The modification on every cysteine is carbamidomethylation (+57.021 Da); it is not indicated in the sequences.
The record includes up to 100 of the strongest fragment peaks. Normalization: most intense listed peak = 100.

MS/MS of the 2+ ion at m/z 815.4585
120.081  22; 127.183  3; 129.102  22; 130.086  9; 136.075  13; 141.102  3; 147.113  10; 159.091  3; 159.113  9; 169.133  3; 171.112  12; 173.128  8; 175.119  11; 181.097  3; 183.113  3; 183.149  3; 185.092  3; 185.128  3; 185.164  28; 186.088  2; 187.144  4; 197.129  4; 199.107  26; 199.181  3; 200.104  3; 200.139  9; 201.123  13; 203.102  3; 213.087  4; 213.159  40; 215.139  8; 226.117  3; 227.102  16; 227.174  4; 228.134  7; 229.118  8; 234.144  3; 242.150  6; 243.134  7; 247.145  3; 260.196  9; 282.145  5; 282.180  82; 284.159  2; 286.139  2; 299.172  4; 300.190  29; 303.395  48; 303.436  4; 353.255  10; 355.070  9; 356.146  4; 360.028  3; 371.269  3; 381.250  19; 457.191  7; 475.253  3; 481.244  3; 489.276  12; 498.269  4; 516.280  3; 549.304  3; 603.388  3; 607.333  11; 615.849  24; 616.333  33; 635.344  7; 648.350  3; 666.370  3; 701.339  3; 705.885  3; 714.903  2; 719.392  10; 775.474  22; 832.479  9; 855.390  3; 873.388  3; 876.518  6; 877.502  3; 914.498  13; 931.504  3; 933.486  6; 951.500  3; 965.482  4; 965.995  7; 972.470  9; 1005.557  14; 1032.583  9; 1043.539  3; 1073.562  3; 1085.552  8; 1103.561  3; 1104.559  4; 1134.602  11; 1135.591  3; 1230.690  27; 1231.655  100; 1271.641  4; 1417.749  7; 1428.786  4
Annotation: 147.113 is y1+, 260.196 is y2+, 775.474 is y7+, 876.518 is y8+, 1005.557 is y9+, 1134.602 is y10+, 1231.655 is y11+, 616.333 is y11++, 1417.749 is y13+, 213.159 is b2+, 300.190 is b3+, 1271.641 is b12+, 129.102 is y1-H2O+, 130.086 is y1-NH3+, 282.180 is b3-H2O+, 381.250 is b4-H2O+, 185.164 is a2+, 169.133 is int(VP-CO), 171.112 is int(AV), 173.128 is int(LS-CO), 181.097 is int(TP-H2O), 183.113 is int(LS-H2O), 197.129 is int(VP), 199.107 is int(TP), 201.123 is int(LS), 227.102 is int(PE), 284.159 is int(SVP), 356.146 is int(PEE), 457.191 is int(PEET), 516.280 is int(PFTAV), 120.081 is imm(F)
Ranking:
  VLSVPEETPFTAVLK: 99%
PTMs: none | Calculated monoisotopic mass: 1628.9025 Da | Mass error: -0.0 ppm | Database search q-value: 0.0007 | Observed mass: 1628.902 Da | Stretches of unproven order: V1-L2, P9-A12

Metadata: Digested with trypsin. Fragmentation method: HCD.